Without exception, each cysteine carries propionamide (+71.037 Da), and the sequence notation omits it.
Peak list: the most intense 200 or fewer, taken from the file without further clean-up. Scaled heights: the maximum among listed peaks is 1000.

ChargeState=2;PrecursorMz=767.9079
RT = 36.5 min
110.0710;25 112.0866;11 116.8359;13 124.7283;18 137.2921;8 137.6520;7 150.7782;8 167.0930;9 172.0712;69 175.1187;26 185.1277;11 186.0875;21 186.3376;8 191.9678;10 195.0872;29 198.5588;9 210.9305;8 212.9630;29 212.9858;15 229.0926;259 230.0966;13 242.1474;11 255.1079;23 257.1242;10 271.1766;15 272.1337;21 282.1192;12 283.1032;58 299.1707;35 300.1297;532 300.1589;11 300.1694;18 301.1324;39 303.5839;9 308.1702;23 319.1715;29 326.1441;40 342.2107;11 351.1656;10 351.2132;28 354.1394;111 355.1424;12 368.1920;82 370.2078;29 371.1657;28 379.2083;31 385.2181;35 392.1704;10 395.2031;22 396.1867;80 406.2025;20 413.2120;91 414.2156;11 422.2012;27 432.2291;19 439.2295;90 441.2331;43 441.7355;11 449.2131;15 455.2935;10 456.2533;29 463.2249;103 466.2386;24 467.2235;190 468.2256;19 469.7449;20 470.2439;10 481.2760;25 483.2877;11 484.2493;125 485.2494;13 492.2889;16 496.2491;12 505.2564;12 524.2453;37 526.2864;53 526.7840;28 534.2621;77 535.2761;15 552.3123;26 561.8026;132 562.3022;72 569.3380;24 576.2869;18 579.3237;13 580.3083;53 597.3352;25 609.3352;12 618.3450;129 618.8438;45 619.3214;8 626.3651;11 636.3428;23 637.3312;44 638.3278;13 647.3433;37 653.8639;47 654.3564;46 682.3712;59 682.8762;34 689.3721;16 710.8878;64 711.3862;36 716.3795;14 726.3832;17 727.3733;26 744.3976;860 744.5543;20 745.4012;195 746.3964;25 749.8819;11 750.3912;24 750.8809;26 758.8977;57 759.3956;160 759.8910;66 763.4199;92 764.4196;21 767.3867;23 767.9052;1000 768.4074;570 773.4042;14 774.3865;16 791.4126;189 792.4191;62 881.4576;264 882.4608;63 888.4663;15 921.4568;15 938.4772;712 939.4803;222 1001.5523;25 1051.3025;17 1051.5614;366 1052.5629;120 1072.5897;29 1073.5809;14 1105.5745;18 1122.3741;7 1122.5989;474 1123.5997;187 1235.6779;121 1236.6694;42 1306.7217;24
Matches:
1) NGGAIALGHPLAGSGSR (prob. 99%)
Calculated monoisotopic mass: 1533.8012 Da; Error: +0.0 ppm; Share of listed intensity explained: 89%; Cleavages seen: 16 of 16; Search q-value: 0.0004; Organism: Bos taurus; Observed mass: 1533.801 Da; Order not fixed by the main ion series: none
Labelled peaks:
mz,ion
175.1187,y_1+
319.1715,y_3+
406.2025,y_4+
463.2249,y_5+
534.2621,y_6+
647.3433,y_7+
744.3976,y_8+
881.4576,y_9+
441.2331,y_9++
938.4772,y_10+
469.7449,y_10++
1051.5614,y_11+
526.2864,y_11++
1122.5989,y_12+
561.8026,y_12++
1235.6779,y_13+
618.3450,y_13++
1306.7217,y_14+
653.8639,y_14++
682.3712,y_15++
710.8878,y_16++
172.0712,b_2+
229.0926,b_3+
300.1297,b_4+
413.2120,b_5+
484.2493,b_6+
597.3352,b_7+
654.3564,b_8+
791.4126,b_9+
888.4663,b_10+
1001.5523,b_11+
1072.5897,b_12+
637.3312,b_15++
726.3832,y_8-H2O+
727.3733,y_8-NH3+
432.2291,y_9-H2O++
921.4568,y_10-NH3+
1105.5745,y_12-NH3+
609.3352,y_13-H2O++
282.1192,b_4-H2O+
283.1032,b_4-NH3+
395.2031,b_5-H2O+
396.1867,b_5-NH3+
466.2386,b_6-H2O+
467.2235,b_6-NH3+
579.3237,b_7-H2O+
580.3083,b_7-NH3+
636.3428,b_8-H2O+
773.4042,b_9-H2O+
774.3865,b_9-NH3+
272.1337,a_4+
385.2181,a_5+
456.2533,a_6+
569.3380,a_7+
626.3651,a_8+
763.4199,a_9+
758.8977,precursor-H2O++
759.3956,precursor-NH3++
767.9052,precursor++
167.0930,int(GH-CO)
185.1277,int(AI)
186.0875,int(GGA)
195.0872,int(GH)
242.1474,int(GAI)
299.1707,int(GGAI)
308.1702,int(LGH)
379.2083,int(ALGH)
110.0710,immonium H
112.0866,immonium R-NH3
230.0966,b_3+ isotope
301.1324,b_4+ isotope
414.2156,b_5+ isotope
441.7355,y_9++ isotope
468.2256,b_6-NH3+ isotope
470.2439,y_10++ isotope
485.2494,b_6+ isotope
526.7840,y_11++ isotope
562.3022,y_12++ isotope
618.8438,y_13++ isotope
682.8762,y_15++ isotope
711.3862,y_16++ isotope
745.4012,y_8+ isotope
759.8910,precursor-NH3++ isotope
764.4196,a_9+ isotope
768.4074,precursor++ isotope
792.4191,b_9+ isotope
882.4608,y_9+ isotope
939.4803,y_10+ isotope
1052.5629,y_11+ isotope
1123.5997,y_12+ isotope

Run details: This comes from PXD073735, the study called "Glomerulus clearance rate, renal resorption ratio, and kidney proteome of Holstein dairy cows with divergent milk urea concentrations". Sample origin: Bos taurus. Sample details: strain: German Holstein; material: kidney cortex and medulla; medium: total mixed ration, 15% crude protein. Proteins were digested with trypsin. Analysis was carried out on Q Exactive HF.